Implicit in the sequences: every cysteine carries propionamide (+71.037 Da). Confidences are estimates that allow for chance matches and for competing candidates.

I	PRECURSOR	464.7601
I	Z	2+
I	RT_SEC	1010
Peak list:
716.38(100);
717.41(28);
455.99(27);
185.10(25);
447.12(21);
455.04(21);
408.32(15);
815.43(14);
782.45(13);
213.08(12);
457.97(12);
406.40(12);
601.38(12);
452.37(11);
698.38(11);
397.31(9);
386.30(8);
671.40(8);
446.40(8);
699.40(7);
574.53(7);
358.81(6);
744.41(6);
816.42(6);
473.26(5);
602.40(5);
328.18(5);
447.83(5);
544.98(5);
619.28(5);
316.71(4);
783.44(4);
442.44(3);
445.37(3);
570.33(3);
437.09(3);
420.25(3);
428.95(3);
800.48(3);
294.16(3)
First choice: LVDKYYK
Conf.: 99%
Next best: n/a
Formula: C45H69N9O12 | Calculated monoisotopic mass: 927.5066 Da | Share of listed intensity explained: 62% | Cleavages seen: 6 of 6 | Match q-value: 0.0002 | Neutral mass: 927.506 Da | Residues the ladder does not order: none
Identified fragments: 716.38 (y5); 717.41 (y5 M+1); 455.99 (precursor-H2O++); 185.10 (a2); 408.32 (y6++); 815.43 (y6); 782.45 (b6); 213.08 (b2); 601.38 (y4); 698.38 (y5-H2O); 358.81 (y5++); 816.42 (y6 M+1); 473.26 (y3); 328.18 (b3); 619.28 (b5); 783.44 (b6 M+1)

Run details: Sample conditions: run type: fraction series; organism: Methanosaeta and Candidatus Velamenicoccus archaeovorus (enrichment culture); material: cells; medium: methanogenic medium with limonene as carbon source; extract: 10 000 S pellet (10kS cells); fraction: gel slice 02. Proteins were cut into peptides with trypsin. The instrument was LTQ Orbitrap Velos, and the fragmentation method was CID. Fragment masses are of low resolution, good to about 0.5 m/z.